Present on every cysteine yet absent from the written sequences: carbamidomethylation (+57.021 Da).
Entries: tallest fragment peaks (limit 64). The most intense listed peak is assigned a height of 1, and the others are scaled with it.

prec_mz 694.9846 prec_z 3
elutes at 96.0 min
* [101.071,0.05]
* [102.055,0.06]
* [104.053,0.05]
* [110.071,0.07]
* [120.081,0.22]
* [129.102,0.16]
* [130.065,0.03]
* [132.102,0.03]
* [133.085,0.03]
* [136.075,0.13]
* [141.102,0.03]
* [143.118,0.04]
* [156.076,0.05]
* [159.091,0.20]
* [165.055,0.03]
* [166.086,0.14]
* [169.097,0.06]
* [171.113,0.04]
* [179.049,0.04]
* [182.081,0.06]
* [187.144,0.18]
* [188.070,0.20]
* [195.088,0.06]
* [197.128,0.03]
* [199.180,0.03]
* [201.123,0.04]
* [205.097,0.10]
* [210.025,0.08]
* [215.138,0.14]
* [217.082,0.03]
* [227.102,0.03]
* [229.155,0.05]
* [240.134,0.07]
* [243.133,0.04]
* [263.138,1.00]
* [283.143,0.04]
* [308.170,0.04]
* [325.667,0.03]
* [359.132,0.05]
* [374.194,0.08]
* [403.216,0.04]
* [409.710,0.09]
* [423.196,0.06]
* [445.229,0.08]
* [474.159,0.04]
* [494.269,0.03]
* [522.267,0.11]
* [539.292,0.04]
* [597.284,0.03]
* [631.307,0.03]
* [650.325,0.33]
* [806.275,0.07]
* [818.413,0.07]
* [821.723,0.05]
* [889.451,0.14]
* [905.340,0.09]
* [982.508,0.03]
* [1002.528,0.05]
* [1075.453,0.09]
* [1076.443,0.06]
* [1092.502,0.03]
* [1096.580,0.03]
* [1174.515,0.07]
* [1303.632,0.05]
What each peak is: 166.09 y1 | 263.14 y2 | 195.09 b2 | 308.17 b3 | 423.20 b4 | 522.27 b5 | 650.33 b6 | 325.67 b6^2+ | 374.19 b7^2+ | 818.41 b8 | 409.71 b8^2+ | 889.45 b9 | 445.23 b9^2+ | 1002.53 b10 | 1303.63 b13 | 494.27 a5 | 141.10 int(PA-CO) | 169.10 int(PA) | 215.14 int(LE-CO) | 217.08 int(SE) | 227.10 int(EP) | 240.13 int(PAA) | 243.13 int(LE) | 359.13 int(DGW) | 474.16 int(DGWD) | 597.28 int(PAALED) | 101.07 imm(Q) | 102.06 imm(E) | 110.07 imm(H) | 120.08 imm(F) | 159.09 imm(W)
Possible identities:
1. GHLDVQPAALEDGWDSEPF - 0.99
Modifications: none
Precursor error: -0.5 ppm
Bond coverage: 12 of 18
Measured neutral mass: 2081.932 Da

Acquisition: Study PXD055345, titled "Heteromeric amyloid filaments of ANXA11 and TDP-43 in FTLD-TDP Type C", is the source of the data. The sample under study is from Homo sapiens. Conditions of this sample: material: prefrontal cortex, sarkosyl-insoluble filament extract; clinical group: FTLD-TDP type C; extract: sarkosyl-insoluble, chymotrypsin digest; fraction: 2. Cleaved with chymotrypsin. MS instrument: Q Exactive Plus | fragmentation: HCD.